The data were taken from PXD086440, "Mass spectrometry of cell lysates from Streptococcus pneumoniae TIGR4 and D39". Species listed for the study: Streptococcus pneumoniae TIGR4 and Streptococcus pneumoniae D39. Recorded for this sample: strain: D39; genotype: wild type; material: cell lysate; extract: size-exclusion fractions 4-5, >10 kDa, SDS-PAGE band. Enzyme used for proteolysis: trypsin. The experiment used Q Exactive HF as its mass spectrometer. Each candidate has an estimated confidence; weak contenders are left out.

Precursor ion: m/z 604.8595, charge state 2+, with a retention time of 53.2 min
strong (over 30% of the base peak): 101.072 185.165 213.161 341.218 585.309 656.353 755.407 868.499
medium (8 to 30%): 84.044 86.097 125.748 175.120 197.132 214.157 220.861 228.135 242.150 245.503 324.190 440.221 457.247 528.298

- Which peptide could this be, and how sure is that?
  * IVQIVAGAPNAR - 0.99

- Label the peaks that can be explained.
  Q-NH3 immonium = 84.04 | L/I immonium = 86.10 | Q immonium = 101.07 | y1 = 175.12 | a2 = 185.17 | b2 = 213.16 | int. QI-CO = 214.16 | int. VQ = 228.14 | int. QI = 242.15 | b3-NH3 = 324.19 | b3 = 341.22 | y4-NH3 = 440.22 | y4 = 457.25 | y5 = 528.30 | y6 = 585.31 | y7 = 656.35 | y8 = 755.41 | y9 = 868.50

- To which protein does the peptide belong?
  tRNA-binding domain-containing protein (SPD_1713, A0A0H2ZLZ0, Streptococcus pneumoniae), residues 125 to 136.

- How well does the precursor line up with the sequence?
  The theoretical value, m/z 604.8591, yields a relative error of +0.6 ppm.

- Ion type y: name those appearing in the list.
  y1, y4, y5, y6, y7, y8 and y9.

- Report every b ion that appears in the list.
  b2 and b3.